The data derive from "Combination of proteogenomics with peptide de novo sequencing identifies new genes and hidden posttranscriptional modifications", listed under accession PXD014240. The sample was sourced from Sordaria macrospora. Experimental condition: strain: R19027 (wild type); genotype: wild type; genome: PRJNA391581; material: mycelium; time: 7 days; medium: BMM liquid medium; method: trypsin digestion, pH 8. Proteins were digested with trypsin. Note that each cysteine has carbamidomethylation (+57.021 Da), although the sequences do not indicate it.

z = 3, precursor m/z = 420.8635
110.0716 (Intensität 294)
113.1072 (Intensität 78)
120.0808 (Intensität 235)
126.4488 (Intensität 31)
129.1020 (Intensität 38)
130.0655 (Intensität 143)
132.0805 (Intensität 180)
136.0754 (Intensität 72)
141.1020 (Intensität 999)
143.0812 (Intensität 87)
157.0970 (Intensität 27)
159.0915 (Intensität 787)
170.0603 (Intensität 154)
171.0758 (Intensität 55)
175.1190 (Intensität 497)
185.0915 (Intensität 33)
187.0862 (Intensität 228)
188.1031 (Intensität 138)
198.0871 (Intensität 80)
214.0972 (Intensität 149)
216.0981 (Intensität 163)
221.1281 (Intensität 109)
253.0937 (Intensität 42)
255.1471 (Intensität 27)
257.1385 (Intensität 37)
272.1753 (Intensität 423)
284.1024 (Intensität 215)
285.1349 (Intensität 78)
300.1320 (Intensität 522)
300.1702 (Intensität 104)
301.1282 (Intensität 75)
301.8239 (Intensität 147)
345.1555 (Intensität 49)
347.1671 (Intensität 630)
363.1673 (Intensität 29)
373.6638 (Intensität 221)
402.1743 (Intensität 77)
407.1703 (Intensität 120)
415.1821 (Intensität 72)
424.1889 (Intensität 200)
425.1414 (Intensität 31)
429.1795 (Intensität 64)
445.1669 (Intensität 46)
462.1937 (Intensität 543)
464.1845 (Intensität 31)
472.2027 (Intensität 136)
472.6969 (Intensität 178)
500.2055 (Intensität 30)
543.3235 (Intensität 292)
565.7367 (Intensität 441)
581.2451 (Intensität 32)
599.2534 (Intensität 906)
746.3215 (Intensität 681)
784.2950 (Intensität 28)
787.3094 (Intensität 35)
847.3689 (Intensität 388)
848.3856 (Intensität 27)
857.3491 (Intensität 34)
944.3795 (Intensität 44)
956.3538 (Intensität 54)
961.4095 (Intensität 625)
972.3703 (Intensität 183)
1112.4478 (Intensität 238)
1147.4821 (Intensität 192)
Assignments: 110.07 -> H immonium, 120.08 -> F immonium, 159.09 -> W immonium, 175.12 -> y1, 188.10 -> internal-NT-28, 198.09 -> internal-NT-18, 216.10 -> internal-NT, 253.09 -> internal-HD, 257.14 -> internal-FH-28, 272.18 -> a2, 285.13 -> internal-FH, 300.13 -> y5^2+, 300.17 -> b2, 301.13 -> internal-WN, 345.16 -> internal-NTF-18, 347.17 -> y3, 363.17 -> internal-NTF, 373.66 -> y6^2+, 402.17 -> internal-WNT, 424.19 -> y7^2+, 425.14 -> internal-HDGD, 445.17 -> y4-17, 462.19 -> y4, 472.20 -> y8-18^2+, 472.70 -> y8-17^2+, 565.74 -> y9-17^2+, 581.25 -> y5-18, 599.25 -> y5, 746.32 -> y6, 847.37 -> y7, 944.38 -> y8-17, 961.41 -> y8, 1147.48 -> y9
Sequence: LWNTFHDGDR
Estimated confidence: secure
Modified residues: none
Monoisotopic mass: 1259.5683 Da
Intensity explained: 69%
Bonds covered: 8 of 9
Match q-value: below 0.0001
Protein's organism: Sordaria macrospora